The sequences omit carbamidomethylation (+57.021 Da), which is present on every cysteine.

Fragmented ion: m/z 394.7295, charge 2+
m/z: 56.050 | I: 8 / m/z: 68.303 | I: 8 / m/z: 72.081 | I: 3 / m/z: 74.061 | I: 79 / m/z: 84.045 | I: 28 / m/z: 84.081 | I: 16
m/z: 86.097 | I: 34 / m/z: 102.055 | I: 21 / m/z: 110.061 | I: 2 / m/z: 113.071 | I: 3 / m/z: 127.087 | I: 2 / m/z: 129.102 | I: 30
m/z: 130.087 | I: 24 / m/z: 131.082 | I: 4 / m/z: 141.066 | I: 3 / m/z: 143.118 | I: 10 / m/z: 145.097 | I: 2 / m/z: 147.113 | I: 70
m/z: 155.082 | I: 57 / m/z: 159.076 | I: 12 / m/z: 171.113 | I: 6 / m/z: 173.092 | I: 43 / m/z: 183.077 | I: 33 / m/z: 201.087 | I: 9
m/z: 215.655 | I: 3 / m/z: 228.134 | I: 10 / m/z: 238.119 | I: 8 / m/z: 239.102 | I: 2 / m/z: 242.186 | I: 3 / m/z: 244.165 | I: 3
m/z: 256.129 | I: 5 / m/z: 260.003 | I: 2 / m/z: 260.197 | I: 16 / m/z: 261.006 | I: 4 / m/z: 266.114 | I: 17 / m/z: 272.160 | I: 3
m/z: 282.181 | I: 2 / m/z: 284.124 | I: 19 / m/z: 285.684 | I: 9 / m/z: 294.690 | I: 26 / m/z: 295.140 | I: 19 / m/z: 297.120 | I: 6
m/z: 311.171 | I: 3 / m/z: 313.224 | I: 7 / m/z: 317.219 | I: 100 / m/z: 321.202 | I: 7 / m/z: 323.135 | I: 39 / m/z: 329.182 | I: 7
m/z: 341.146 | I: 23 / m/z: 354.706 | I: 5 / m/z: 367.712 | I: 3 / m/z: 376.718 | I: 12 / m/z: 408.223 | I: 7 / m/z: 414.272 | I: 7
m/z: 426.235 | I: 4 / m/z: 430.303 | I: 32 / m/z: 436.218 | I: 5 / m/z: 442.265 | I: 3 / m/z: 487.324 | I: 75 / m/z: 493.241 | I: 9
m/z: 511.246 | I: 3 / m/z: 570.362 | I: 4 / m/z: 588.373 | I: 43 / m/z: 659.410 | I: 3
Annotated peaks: y1 +K = 147.113 | y2 +L = 260.197 | y3 +G = 317.219 | y4 +L = 430.303 | y4²⁺ = 215.655 | y5 +G = 487.324 | y5²⁺ = 244.165 | y6 +T = 588.373 | y6²⁺ = 294.690 | y7 +A = 659.410 | b2 +EA = 201.087 | y1-H2O = 129.102 | y1-NH3 = 130.087 | y2-H2O = 242.186 | y6-H2O = 570.362 | y6-H2O²⁺ = 285.684 | y7-H2O²⁺ = 321.202 | b2-H2O = 183.077 | b3-H2O = 284.124 | b4-H2O = 341.146 | a1 = 102.055 | a2 = 173.092 | int(TG-CO) = 131.082 | int(TG-H2O) = 141.066 | int(GL-CO) = 143.118 | int(TG) = 159.076 | int(GL) = 171.113 | int(GLG) = 228.134 | int(TGL) = 272.160 | int(TGLG) = 329.182 | T immonium = 74.061 | E-H2O immonium = 84.045 | K-NH3 immonium = 84.081 | L/I immonium = 86.097
Hits: {"EATGLGLK": "99%"}
PTMs: none | Matched intensity: 76% | Bonds covered: 7 of 7 | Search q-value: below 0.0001 | Species: Staphylococcus aureus

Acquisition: This one is from Staphylococcus aureus. Conditions of this sample: material: cytoplasmic proteins; method: label-free nanoLC-MS/MS. The digestion used trypsin.